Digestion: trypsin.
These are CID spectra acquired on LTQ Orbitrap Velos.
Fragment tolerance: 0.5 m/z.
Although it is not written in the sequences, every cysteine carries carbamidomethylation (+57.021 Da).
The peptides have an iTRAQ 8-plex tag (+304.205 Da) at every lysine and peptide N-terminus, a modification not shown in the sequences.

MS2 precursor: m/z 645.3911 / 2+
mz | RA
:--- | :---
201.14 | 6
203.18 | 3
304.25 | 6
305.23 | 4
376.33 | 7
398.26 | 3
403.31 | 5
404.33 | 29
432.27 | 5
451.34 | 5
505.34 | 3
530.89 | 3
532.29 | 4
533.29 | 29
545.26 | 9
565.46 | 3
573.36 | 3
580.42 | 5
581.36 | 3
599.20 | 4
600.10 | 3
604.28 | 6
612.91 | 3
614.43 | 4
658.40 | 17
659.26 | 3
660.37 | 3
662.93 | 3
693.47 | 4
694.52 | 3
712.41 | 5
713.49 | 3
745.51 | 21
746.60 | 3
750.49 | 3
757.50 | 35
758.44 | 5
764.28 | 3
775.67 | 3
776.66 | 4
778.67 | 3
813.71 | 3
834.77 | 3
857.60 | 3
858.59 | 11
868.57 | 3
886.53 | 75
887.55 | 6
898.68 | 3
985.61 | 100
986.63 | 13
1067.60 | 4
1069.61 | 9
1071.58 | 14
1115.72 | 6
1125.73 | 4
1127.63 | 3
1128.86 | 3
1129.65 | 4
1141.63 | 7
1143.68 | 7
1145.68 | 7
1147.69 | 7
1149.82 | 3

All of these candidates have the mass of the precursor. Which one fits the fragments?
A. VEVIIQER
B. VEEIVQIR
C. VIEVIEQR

The answer is VEVIIQER, option A. b and y ions that find a matching peak: 12 for A, 6 for B and 7 for C.

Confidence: very strong
Peak identities: y2 = 304.25; a1 = 376.33; b1 = 404.33; y3 = 432.27; a2 = 505.34; b2 = 533.29; y4 = 545.26; b3-H2O = 614.43; y5 = 658.40; y5 iso1 = 659.26; b4 = 745.51; b4 iso1 = 746.60; y6 = 757.50; y6 iso1 = 758.44; b5 = 858.59; y7-H2O = 868.57; y7 = 886.53; y7 iso1 = 887.55; b7 = 1115.72